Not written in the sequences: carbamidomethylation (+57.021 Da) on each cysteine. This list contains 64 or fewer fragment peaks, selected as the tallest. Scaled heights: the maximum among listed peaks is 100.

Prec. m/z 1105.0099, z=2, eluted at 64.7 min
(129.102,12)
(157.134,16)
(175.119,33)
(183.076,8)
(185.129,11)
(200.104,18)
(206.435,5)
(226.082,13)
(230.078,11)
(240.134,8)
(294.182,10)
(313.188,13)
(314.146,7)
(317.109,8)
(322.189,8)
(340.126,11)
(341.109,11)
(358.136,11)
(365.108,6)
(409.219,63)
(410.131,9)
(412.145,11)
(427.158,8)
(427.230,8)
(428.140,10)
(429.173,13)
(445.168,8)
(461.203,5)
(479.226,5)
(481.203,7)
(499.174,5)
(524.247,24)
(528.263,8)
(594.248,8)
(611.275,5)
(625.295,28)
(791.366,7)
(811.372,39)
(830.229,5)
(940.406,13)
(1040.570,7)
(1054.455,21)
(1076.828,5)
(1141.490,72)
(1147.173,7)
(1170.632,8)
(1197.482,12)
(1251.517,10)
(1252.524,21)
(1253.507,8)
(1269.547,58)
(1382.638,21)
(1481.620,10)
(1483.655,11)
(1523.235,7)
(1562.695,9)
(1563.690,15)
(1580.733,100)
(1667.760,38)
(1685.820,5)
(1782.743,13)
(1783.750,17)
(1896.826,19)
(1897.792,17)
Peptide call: IAQNDSPTLQSNEWTDSFR
P(correct): 99%
PTMs: none
Calculated mass: 2208.0083 Da
Precursor error: -1.4 ppm
Share of listed intensity explained: 69%
Taxon: Homo sapiens
Neutral mass: 2208.005 Da
Assigned peaks:
m/z 157.134: a2
m/z 175.119: y1
m/z 185.129: b2
m/z 200.104: int(AQ)
m/z 230.078: int(ND)
m/z 313.188: b3
m/z 314.146: int(AQN)
m/z 317.109: int(NDS)
m/z 322.189: y2
m/z 358.136: int(QND)
m/z 409.219: y3
m/z 427.230: b4
m/z 429.173: int(AQND)
m/z 445.168: int(QNDS)
m/z 524.247: y4
m/z 611.275: b6-H2O
m/z 625.295: y5
m/z 811.372: y6
m/z 940.406: y7
m/z 1054.455: y8
m/z 1141.490: y9
m/z 1252.524: y10-NH3
m/z 1269.547: y10
m/z 1382.638: y11
m/z 1563.690: y13-NH3
m/z 1580.733: y13
m/z 1667.760: y14
m/z 1896.826: y16

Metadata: The sample analysed here came from Homo sapiens. The sample: clinical group: histologically normal; time: adult; material: B cells; extract: basic reversed-phase peptide fractionation; method: basic reversed-phase fractionation, LTQ Orbitrap Elite; fraction: 09. The fragmentation method was HCD.